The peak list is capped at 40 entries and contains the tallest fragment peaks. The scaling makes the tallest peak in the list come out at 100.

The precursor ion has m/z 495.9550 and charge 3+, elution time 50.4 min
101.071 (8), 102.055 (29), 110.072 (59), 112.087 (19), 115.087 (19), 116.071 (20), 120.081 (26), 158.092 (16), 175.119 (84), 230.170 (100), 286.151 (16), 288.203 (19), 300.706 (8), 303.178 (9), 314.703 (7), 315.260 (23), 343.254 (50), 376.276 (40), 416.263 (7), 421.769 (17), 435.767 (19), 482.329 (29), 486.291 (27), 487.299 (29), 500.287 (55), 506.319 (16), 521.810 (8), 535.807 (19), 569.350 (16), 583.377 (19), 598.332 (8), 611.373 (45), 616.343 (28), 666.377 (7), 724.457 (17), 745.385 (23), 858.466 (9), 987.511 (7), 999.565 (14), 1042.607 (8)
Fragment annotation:
175.119	y1 +R
303.178	y2 +Q
416.263	y3 +L
487.299	y4 +A
616.343	y5 +E
745.385	y6 +E
858.466	y7 +L
987.511	y8 +E
343.254	b1 +(+229.16)-I
314.703	b3(2+) +RE
435.767	b5(2+) +LE
999.565	b6 +E
500.287	b6(2+)
535.807	b7(2+) +A
158.092	y1-NH3
286.151	y2-NH3
598.332	y5-H2O
482.329	b2-NH3
611.373	b3-NH3
724.457	b4-NH3
315.260	a1
101.071	Q immonium
102.055	E immonium
112.087	R-NH3 immonium
230.170	intact tag
Candidate: (+229.16)-IRELEEALQR
Confidence in the match: 99%
Elemental formula: C61[13C]4H113N18[15N]O20
Precursor mass error: -5.5 ppm
Bond coverage: 9 of 9
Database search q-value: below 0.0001
Source protein: Keratin 4 (krt4, F1QK60)
Protein positions: 376-385
Organism: Danio rerio
Neutral mass: 1484.843 Da
Order not fixed by the main ion series: none

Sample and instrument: The sample comes from Danio rerio. Recorded for this sample: material: testis; time: 21 days exposure. Digestion enzyme: trypsin. Which instrument? Q Exactive.